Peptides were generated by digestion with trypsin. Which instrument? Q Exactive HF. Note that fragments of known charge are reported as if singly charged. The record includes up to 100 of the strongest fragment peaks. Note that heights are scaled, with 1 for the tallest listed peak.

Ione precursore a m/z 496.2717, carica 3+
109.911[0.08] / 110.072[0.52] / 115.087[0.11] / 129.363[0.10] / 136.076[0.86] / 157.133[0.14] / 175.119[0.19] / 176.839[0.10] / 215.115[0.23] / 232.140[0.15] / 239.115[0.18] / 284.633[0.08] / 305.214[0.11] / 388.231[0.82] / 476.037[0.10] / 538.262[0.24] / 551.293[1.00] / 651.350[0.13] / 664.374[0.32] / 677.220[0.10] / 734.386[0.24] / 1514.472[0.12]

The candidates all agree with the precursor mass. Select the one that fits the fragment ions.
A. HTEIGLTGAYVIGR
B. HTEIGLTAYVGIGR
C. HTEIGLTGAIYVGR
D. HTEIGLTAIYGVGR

Answer: D, HTEIGLTAIYGVGR. Matched b and y fragment ions: 5 for A, 6 for B, 5 for C and 8 for D.

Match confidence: 99%
Fragment ions: 110.07: Imm-H; 136.08: Imm-Y; 175.12: y1; 215.12: y2-NH3; 232.14: y2; 239.12: b2; 388.23: y4; 538.26: b5; 551.29: y5; 651.35: b6; 664.37: y6; 734.39: b7-H2O